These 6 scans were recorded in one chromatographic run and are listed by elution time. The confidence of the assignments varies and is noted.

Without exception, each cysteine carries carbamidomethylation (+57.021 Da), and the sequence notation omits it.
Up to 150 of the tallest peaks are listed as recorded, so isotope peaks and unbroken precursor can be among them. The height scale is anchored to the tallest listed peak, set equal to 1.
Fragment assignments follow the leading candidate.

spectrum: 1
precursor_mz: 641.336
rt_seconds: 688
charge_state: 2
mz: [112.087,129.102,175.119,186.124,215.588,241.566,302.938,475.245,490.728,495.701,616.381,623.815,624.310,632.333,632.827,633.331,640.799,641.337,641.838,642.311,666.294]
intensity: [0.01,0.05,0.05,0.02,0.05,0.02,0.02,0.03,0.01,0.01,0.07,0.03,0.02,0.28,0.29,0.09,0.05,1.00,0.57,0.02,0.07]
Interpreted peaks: none made
Candidates: none found
Neutral mass: 1280.657 Da

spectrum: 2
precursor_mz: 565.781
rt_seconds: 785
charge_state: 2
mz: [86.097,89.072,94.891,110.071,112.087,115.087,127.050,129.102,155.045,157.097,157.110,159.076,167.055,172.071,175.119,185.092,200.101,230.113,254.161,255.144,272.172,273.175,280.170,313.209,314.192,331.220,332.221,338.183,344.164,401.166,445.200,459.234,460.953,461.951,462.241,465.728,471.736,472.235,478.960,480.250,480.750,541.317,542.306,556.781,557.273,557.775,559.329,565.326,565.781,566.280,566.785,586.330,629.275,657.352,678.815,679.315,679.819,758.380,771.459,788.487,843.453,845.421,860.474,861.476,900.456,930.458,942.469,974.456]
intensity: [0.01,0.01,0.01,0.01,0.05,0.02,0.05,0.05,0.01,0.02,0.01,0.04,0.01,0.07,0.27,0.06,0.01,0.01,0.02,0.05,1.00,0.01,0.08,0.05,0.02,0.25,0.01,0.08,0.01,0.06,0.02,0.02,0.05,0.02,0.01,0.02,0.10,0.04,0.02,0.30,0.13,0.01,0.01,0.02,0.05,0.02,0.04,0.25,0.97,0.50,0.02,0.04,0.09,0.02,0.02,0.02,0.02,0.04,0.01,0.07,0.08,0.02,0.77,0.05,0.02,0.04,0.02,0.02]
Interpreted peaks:
- 175.119: y1 +R
- 331.220: y2 +R
- 559.329: y4 +LD
- 480.250: y8++
- 172.071: b2 +GN
- 157.110: y1-H2O
- 313.209: y2-H2O
- 314.192: y2-NH3
- 541.317: y4-H2O
- 542.306: y4-NH3
- 758.380: y6-NH3
- 845.421: y7-NH3
- 942.469: y8-NH3
- 471.736: y8-NH3++
- 155.045: b2-NH3
- 556.781: precursor-H2O++
- 557.273: precursor-NH3++
- 565.781: precursor++
- 401.166: int. PSTD
- 629.275: int. PSTDLD
- 86.097: L/I immonium
- 112.087: R-NH3 immonium
- 332.221: y2 13C
- 472.235: y8-NH3++ 13C
- 480.750: y8++ 13C
- 557.775: precursor-NH3++ 13C
- 566.280: precursor++ 13C
- 566.785: precursor++ 13C2
Candidates:
1. GNPSTDLDRR - 85%
Mods: none
Neutral mass: 1129.547 Da
Order not fixed by the main ion series: G1-N2, P3-D6, L7-D8

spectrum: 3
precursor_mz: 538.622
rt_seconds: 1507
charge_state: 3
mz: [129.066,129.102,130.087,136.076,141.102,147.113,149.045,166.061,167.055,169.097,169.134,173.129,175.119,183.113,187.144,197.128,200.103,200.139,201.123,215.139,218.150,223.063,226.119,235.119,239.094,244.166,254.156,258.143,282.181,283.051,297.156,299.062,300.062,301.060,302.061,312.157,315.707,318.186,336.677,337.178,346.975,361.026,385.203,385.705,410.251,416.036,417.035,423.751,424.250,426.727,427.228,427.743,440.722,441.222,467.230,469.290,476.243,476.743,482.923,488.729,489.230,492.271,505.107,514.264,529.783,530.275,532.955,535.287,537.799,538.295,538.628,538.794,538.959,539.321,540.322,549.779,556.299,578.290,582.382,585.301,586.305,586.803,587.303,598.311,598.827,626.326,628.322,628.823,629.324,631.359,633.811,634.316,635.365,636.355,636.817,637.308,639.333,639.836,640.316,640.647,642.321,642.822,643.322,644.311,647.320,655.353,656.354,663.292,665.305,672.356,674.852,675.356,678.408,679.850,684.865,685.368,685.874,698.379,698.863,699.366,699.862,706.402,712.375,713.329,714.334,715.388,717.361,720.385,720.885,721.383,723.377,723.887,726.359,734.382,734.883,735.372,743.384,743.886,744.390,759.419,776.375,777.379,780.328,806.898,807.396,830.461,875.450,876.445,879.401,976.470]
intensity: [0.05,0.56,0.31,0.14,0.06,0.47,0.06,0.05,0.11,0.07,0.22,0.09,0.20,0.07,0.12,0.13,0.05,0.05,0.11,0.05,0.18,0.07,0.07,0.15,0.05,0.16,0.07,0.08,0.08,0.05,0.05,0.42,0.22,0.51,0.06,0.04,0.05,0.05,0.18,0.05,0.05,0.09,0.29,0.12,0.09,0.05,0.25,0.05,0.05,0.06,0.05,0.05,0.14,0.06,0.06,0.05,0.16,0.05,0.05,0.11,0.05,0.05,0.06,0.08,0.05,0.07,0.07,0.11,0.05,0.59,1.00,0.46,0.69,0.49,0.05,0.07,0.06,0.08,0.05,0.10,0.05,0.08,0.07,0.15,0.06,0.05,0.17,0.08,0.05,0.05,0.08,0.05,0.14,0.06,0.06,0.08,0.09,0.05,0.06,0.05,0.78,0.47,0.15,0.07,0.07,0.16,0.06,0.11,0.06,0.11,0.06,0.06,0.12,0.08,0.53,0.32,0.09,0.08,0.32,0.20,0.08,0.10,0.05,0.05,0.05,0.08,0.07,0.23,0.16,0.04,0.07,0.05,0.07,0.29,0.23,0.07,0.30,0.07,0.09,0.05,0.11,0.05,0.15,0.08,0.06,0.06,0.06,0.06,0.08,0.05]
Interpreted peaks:
- 147.113: y1 +K
- 218.150: y2 +A
- 514.264: b4
- 585.301: b5 +A
- 698.379: b6 +I
- 492.271: b8++ +ER
- 549.779: b9++ +D
- 578.290: b10++ +G
- 642.321: b11++ +Q
- 698.863: b12++ +I
- 734.382: b13++ +A
- 129.102: y1-H2O
- 130.087: y1-NH3
- 200.139: y2-H2O
- 201.123: y2-NH3
- 720.385: y13-H2O++
- 633.811: b11-NH3++
- 532.955: precursor-NH3+++
- 538.628: precursor+++
- 538.959: precursor+++ 13C
- 586.305: b5 13C
- 634.316: b11-NH3++ 13C
- 642.822: b11++ 13C
- 643.322: b11++ 13C2
- 699.366: b12++ 13C
- 699.862: b12++ 13C2
- 720.885: y13-H2O++ 13C
- 721.383: y13-H2O++ 13C2
- 734.883: b13++ 13C
Candidates:
1. RDLEAIERDGQIAK - 90%
Mods: none
Neutral mass: 1612.844 Da
Order not fixed by the main ion series: R1-E4, E7-R8

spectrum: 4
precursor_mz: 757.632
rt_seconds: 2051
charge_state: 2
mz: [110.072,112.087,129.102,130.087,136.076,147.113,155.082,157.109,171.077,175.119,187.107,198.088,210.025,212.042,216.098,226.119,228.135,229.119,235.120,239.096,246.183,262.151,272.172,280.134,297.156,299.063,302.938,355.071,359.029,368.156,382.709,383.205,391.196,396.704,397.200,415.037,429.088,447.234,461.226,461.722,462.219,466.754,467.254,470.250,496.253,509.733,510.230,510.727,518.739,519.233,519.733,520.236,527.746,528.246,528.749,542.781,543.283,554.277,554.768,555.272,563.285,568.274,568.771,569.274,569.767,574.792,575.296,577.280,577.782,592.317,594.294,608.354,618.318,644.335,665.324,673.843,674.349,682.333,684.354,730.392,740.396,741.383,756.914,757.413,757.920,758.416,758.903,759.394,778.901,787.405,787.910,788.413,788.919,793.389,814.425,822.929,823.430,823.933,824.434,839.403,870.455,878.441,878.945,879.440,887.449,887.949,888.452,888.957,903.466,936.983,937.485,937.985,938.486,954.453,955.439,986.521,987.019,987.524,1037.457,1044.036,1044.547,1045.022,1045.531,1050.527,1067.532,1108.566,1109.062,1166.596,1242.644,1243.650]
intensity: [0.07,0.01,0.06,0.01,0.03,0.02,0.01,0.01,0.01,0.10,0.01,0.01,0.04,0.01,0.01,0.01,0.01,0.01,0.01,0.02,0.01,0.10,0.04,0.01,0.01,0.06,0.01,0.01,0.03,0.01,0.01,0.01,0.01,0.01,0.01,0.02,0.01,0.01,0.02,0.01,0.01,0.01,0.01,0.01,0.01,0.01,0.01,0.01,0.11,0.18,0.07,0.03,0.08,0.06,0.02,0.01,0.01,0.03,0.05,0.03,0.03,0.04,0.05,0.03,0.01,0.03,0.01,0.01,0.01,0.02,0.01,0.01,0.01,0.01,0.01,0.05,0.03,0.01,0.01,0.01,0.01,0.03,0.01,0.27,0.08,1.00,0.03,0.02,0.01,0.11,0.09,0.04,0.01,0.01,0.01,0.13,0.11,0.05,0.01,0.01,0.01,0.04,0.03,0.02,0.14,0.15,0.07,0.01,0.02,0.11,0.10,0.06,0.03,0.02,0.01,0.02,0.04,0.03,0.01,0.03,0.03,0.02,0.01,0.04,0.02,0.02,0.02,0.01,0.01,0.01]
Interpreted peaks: none made
Candidates: no reliable match
Neutral mass: 1513.249 Da

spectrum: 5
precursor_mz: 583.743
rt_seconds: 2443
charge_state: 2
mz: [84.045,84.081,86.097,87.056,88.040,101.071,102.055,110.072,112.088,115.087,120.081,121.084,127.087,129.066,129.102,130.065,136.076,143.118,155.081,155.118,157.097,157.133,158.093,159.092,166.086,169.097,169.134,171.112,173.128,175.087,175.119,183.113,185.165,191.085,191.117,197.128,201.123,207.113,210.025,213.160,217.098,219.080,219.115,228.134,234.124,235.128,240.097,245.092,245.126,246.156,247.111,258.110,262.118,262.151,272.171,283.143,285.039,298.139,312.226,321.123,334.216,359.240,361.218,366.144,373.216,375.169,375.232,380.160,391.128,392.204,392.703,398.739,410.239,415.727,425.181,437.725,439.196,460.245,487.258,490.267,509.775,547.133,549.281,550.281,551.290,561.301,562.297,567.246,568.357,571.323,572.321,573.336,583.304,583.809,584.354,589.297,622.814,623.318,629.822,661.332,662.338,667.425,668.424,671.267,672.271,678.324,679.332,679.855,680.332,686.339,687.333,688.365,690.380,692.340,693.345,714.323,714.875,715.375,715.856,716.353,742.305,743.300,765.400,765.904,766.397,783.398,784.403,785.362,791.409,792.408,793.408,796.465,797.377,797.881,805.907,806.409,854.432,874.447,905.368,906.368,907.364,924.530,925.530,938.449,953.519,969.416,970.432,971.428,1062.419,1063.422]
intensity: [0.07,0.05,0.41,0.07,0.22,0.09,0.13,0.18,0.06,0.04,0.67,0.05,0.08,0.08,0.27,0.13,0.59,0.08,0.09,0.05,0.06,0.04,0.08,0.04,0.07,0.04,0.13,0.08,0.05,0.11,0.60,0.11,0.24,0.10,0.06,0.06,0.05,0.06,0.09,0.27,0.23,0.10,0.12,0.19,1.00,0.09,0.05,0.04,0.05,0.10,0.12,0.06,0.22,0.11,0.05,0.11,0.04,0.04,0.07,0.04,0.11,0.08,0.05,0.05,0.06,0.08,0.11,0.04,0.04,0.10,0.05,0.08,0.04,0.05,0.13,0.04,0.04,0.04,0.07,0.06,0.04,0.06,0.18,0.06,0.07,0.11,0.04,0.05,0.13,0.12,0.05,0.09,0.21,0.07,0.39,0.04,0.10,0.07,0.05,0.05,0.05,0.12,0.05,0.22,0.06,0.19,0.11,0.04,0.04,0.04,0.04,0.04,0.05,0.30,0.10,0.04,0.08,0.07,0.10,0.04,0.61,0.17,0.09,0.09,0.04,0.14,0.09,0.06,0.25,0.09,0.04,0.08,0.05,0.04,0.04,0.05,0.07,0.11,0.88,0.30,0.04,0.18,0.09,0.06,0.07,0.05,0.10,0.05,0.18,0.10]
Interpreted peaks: none made
Candidates: no reliable match
Neutral mass: 1165.471 Da
Several fragments fit a peptide of similar m/z: GAVM(+15.99)VMADLSR, charge 2, m/z 583.29; its peaks: b2 129.066, y1 175.119, b3 228.134, y2 262.151, b4 375.169, y3 375.232, y5 561.301, y6 692.340, y7 791.409, y8 938.449

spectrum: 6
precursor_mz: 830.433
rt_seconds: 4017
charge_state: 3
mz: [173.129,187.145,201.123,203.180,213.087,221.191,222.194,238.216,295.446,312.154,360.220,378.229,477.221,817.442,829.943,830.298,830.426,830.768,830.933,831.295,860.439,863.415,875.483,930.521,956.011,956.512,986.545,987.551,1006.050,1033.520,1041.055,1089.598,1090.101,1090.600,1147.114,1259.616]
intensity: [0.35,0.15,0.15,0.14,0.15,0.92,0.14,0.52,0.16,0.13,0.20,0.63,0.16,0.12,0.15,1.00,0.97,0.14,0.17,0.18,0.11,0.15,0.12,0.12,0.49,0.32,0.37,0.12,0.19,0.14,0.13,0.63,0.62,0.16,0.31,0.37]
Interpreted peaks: none made
Candidates: not identified
Neutral mass: 2488.277 Da

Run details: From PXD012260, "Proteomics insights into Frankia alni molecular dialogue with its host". Source species: Frankia alni ACN14a. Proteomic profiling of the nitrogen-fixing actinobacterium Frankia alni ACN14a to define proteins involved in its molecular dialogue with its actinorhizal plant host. Recorded for this sample: strain: ACN14a. The digesting enzyme was trypsin. The measurements were made on Q Exactive.